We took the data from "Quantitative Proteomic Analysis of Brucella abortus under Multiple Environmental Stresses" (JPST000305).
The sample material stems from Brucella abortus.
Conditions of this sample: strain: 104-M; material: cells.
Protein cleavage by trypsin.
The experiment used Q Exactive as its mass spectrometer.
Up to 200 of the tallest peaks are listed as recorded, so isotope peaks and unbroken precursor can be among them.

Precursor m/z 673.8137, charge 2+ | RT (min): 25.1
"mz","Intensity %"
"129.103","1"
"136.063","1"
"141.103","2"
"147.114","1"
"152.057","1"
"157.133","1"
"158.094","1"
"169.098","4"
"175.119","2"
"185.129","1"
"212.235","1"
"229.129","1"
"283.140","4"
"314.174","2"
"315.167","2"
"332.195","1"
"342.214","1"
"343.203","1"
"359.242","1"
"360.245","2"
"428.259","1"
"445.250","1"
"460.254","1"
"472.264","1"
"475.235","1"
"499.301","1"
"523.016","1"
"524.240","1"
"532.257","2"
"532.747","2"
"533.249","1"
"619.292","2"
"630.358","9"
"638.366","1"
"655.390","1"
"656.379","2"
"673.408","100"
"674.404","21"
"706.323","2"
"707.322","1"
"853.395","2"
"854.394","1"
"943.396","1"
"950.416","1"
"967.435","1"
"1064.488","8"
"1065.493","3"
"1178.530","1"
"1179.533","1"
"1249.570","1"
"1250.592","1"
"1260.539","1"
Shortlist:
#1 PANPNFSSGPC[+57.0215]AK | 99%
Formula: C57H87N17O19S; Mass error: +3.2 ppm; Backbone bonds with an ion: 10 of 12; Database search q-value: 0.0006; Observed mass: 1345.613 Da; Residues the ladder does not order: P10-A12
Identified fragments:
1064.488 → y10
169.098 → b2
283.140 → b3
1065.493 → y10 13C
853.395 → y8
706.323 → y7
141.103 → a2
619.292 → y6
532.257 → y5
532.747 → y10^2+
967.435 → y9
1178.530 → y11
475.235 → y4
1249.570 → y12
147.114 → y1
854.394 → y8 13C
707.322 → y7 13C
533.249 → y10^2+ 13C
129.103 → y1-18
1179.533 → y11 13C
950.416 → y9-17
524.240 → y10-17^2+